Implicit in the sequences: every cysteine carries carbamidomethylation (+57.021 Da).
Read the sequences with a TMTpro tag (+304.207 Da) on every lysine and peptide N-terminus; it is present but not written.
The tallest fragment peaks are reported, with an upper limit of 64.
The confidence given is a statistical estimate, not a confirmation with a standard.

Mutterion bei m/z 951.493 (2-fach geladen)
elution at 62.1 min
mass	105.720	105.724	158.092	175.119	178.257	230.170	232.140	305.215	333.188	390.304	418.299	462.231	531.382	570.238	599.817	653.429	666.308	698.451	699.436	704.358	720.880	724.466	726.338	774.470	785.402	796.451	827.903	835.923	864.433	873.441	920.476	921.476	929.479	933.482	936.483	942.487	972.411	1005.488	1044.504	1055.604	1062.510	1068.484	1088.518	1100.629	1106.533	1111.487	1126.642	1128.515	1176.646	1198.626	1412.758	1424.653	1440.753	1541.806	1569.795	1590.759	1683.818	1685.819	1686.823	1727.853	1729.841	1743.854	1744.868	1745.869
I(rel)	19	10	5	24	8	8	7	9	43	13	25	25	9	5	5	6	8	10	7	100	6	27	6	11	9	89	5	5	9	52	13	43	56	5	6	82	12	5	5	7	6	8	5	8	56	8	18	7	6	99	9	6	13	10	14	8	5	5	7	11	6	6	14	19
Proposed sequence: ILGADTSVDLEETGR with a sodium ion in place of a proton (+21.982 Da); the site is not settled (confidence 90%)
Protein match: ATP synthase F(1) complex subunit alpha, mitochondrial (Atp5f1a, Q03265)
Measured neutral mass: 1900.971 Da
Fragment matches:
m/z 175.12: y(1)
m/z 232.14: y(2)
m/z 333.19: y(3)
m/z 462.23: y(4)
m/z 704.36: y(6)
m/z 1005.49: y(9)
m/z 1106.53: y(10)
m/z 418.30: b(1)
m/z 531.38: b(2)
m/z 796.45: b(5)
m/z 1198.63: b(9)
m/z 1440.75: b(11)
m/z 1569.80: b(12)
m/z 1727.85: b(14)
m/z 158.09: y(1)-NH3
m/z 1088.52: y(10)-H2O
m/z 390.30: a(1)
m/z 1412.76: a(11)
m/z 1541.81: a(12)
m/z 942.49: p-H2O^2
m/z 305.22: whole tag

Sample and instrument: The sample was prepared from Mus musculus. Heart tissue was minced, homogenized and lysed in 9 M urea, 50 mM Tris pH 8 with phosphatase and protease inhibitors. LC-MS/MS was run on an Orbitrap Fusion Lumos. Sample conditions: material: heart. The protease here was trypsin. The instrument in this experiment was Orbitrap Fusion Lumos; ions were fragmented by HCD.